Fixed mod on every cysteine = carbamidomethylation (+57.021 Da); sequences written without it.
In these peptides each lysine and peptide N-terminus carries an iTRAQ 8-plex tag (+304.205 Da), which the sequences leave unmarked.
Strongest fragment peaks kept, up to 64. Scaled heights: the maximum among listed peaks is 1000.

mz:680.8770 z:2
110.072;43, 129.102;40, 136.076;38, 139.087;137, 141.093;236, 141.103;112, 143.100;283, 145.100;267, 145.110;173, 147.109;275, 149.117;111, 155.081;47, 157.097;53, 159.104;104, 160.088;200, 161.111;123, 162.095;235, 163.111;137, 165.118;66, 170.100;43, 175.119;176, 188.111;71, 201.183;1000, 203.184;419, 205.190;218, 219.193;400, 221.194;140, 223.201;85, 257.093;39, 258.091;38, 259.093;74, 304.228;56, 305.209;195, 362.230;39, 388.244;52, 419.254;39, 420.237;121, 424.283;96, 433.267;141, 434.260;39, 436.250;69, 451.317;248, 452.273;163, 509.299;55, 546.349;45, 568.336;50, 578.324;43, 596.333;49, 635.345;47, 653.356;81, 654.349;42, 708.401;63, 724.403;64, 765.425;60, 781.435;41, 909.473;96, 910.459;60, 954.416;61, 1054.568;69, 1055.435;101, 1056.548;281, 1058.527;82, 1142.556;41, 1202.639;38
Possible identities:
- FGSGPCK (confidence 90%)
Molecular formula: C46[13C]14H97N15[15N]2O16S
Calculated monoisotopic mass: 1359.7430 Da
Precursor error: -2.6 ppm
Explained intensity: 11%
Bonds covered: 5 of 6
Organism: Homo sapiens
Measured neutral mass: 1359.739 Da
Order not fixed by the main ion series: P5-C6
Fragment annotation:
110.072;43 = ?, 129.102;40 = ?, 136.076;38 = ?, 139.087;137 = ?, 141.093;236 = ?, 141.103;112 = ?, 143.100;283 = ?, 145.100;267 = ?, 145.110;173 = ?, 147.109;275 = ?, 149.117;111 = ?, 155.081;47 = ?, 157.097;53 = ?, 159.104;104 = ?, 160.088;200 = ?, 161.111;123 = ?, 162.095;235 = ?, 163.111;137 = ?, 165.118;66 = ?, 170.100;43 = ?, 175.119;176 = ?, 188.111;71 = ?, 201.183;1000 = ?, 203.184;419 = ?, 205.190;218 = ?, 219.193;400 = ?, 221.194;140 = ?, 223.201;85 = ?, 257.093;39 = ?, 258.091;38 = ?, 259.093;74 = ?, 304.228;56 = ?, 305.209;195 = ?, 362.230;39 = ?, 388.244;52 = ?, 419.254;39 = ?, 420.237;121 = ?, 424.283;96 = a_1+, 433.267;141 = ?, 434.260;39 = ?, 436.250;69 = ?, 451.317;248 = y_1+, 452.273;163 = ?, 509.299;55 = b_2+, 546.349;45 = ?, 568.336;50 = a_3+, 578.324;43 = b_3-H2O+, 596.333;49 = b_3+, 635.345;47 = b_4-H2O+, 653.356;81 = b_4+, 654.349;42 = ?, 708.401;63 = y_3+, 724.403;64 = ?, 765.425;60 = y_4+, 781.435;41 = ?, 909.473;96 = y_6+, 910.459;60 = ?, 954.416;61 = ?, 1054.568;69 = ?, 1055.435;101 = ?, 1056.548;281 = ?, 1058.527;82 = ?, 1142.556;41 = ?, 1202.639;38 = ?

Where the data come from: The analysed material came from Homo sapiens. The sample: material: uterosacral ligament connective tissue. Digested with trypsin. Mass spectrometer: Q Exactive.